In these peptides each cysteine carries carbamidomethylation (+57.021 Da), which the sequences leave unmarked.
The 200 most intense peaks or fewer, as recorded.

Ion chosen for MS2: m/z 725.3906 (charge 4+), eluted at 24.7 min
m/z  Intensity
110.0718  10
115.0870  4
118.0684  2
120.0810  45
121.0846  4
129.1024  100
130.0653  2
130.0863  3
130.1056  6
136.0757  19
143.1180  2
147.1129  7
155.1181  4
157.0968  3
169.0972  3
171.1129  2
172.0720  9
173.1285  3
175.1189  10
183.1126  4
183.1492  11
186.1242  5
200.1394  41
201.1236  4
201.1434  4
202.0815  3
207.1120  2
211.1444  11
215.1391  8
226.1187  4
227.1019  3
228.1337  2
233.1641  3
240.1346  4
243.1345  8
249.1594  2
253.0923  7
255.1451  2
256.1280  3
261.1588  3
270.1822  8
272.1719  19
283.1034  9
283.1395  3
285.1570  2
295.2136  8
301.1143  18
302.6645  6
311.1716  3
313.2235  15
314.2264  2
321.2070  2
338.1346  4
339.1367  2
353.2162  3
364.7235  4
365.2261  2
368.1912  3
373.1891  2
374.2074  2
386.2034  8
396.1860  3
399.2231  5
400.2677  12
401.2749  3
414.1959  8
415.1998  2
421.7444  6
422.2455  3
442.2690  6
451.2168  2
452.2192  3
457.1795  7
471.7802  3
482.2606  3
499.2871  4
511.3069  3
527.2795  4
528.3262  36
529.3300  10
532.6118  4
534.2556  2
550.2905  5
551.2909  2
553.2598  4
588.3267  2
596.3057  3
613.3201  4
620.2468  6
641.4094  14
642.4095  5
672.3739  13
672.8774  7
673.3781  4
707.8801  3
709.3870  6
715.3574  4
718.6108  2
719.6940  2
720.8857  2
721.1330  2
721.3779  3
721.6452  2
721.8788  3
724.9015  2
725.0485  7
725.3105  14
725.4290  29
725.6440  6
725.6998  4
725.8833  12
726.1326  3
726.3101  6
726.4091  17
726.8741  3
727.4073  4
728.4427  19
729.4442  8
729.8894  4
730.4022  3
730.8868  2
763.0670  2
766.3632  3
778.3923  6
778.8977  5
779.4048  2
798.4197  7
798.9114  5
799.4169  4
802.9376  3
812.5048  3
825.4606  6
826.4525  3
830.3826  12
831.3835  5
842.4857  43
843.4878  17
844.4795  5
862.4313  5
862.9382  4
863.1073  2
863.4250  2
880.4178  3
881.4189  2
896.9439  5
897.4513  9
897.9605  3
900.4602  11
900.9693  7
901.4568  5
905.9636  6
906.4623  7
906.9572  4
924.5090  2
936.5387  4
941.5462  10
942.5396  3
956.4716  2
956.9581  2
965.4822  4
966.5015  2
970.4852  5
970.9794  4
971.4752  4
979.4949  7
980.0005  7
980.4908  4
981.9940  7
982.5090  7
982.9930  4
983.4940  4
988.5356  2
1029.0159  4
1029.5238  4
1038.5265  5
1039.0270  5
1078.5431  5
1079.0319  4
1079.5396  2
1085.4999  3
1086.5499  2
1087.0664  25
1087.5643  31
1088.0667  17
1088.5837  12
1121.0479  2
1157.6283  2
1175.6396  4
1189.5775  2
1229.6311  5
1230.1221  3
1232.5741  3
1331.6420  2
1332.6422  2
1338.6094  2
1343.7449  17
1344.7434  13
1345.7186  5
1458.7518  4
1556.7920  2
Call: AKIEGNLPLYGFHDPASFVNSIQKPR (99%)
Elemental formula: C133H204N36O37
Theoretical neutral mass: 2897.5188 Da
Precursor mass error: +5.0 ppm
Bonds covered: 22 of 25
Observed mass: 2897.533 Da
Explained peaks: y1 (175.1189); y2 (272.1719); y3 (400.2677); y4 (528.3262); y5 (641.4094); y5(2+) (321.2070); y6 (728.4427); y6(2+) (364.7235); y7 (842.4857); y7(2+) (421.7444); y8 (941.5462); y10 (1175.6396); y10(2+) (588.3267); y12 (1343.7449); y12(2+) (672.3739); y13 (1458.7518); y13(2+) (729.8894); y14(2+) (798.4197); y14(3+) (532.6118); y16(2+) (900.4602); y17(2+) (981.9940); y18(2+) (1038.5265); y19(2+) (1087.0664); b2 (200.1394); b3 (313.2235); b4 (442.2690); b5 (499.2871); b6 (613.3201); b9 (936.5387); b13(2+) (720.8857); b14(2+) (778.3923); b16(2+) (862.4313); b17(2+) (905.9636); b18(2+) (979.4949); b19(2+) (1029.0159); y2-17 (255.1451); y4-17 (511.3069); y7-17 (825.4606); y10-18 (1157.6283); y13-17(2+) (721.3779); y19-17(2+) (1078.5431); b2-17 (183.1126); b3-18 (295.2136); b5-17 (482.2606); b6-17 (596.3057); b7-17 (709.3870); b17-18(2+) (896.9439); b17-17(2+) (897.4513); b18-18(2+) (970.4852); b21-17(2+) (1121.0479); precursor-17(4+) (721.1330); internal PA (169.0972); internal GN (172.0720); internal SI-28 (173.1285); internal LP-28 (183.1492); internal SI (201.1236); internal NS (202.0815); internal LP (211.1444); internal IE-28 (215.1391); internal NL (228.1337); internal IE (243.1345); internal HD (253.0923); internal PAS (256.1280); internal EGN-18 (283.1034); internal GNL (285.1570); internal EGN (301.1143); internal PLY (374.2074); internal IEGN (414.1959); internal GFHD (457.1795); internal PLYGFH (715.3574); imm. H (110.0718); imm. F (120.0810); imm. Y (136.0757); imm. F 13C (121.0846); b2 13C (201.1434); b3 13C (314.2264); y6(2+) 13C (365.2261); y3 13C (401.2749); internal IEGN 13C (415.1998); y7(2+) 13C (422.2455); y4 13C (529.3300); y5 13C (642.4095); y12(2+) 13C (672.8774); y12(2+) 13C2 (673.3781); y13-17(2+) 13C (721.8788); y6 13C (729.4442); b14(2+) 13C (778.8977); b14(2+) 13C2 (779.4048); y7 13C (843.4878); b16(2+) 13C (862.9382); b17-17(2+) 13C (897.9605); y16(2+) 13C (900.9693); b17(2+) 13C (906.4623); b17(2+) 13C2 (906.9572); b18-18(2+) 13C (970.9794); b18-18(2+) 13C2 (971.4752); b18(2+) 13C (980.0005); b19(2+) 13C (1029.5238); y18(2+) 13C (1039.0270); y19(2+) 13C (1087.5643); y19(2+) 13C2 (1088.0667); y12 13C (1344.7434)

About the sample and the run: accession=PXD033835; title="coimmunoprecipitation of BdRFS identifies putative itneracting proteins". Taxonomy: Brachypodium distachyon. Conditions of this sample: material: leaf; health: healthy; extract: co-immunoprecipitation eluate, in-gel trypsin digest. The protease here was trypsin. Setup: Q Exactive HF, HCD.